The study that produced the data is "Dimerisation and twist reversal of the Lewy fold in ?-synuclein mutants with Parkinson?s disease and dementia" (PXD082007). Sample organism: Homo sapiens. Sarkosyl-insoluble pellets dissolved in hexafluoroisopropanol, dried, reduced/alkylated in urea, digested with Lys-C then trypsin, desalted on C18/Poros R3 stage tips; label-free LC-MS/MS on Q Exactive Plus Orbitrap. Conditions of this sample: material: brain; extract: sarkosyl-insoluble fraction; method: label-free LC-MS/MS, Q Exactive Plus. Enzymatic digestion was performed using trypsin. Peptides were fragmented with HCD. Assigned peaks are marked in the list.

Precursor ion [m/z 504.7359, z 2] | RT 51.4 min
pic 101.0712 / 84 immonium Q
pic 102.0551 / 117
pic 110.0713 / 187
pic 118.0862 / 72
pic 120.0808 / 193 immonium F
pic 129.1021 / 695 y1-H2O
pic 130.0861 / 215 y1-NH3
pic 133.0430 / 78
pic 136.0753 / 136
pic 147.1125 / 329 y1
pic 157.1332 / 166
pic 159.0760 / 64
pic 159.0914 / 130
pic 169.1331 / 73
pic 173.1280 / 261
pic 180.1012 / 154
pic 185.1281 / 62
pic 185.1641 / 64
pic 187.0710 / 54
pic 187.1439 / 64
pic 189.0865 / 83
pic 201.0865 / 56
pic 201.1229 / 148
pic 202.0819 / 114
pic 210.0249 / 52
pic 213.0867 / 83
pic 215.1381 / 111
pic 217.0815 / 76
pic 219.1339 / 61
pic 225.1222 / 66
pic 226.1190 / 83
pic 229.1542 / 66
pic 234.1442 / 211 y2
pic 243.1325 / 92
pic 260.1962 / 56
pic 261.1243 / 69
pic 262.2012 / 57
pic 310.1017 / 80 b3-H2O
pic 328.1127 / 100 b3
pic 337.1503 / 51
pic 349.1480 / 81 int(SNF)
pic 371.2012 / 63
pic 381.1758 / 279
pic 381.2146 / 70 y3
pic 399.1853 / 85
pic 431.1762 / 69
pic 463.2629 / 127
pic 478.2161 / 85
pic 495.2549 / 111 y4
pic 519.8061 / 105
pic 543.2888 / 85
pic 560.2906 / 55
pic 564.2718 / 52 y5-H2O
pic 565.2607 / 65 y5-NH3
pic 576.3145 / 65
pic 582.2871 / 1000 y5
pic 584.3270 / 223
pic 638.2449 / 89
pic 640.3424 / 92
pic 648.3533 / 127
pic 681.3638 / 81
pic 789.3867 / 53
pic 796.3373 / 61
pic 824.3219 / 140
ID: (pyro)-QDTVSNFSK - high
Molecular formula: C43H65N11O17 | Bond coverage: 6 of 8 | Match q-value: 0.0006 | Precursor neutral mass: 1007.457 Da | Stretches of unproven order: Q1-T3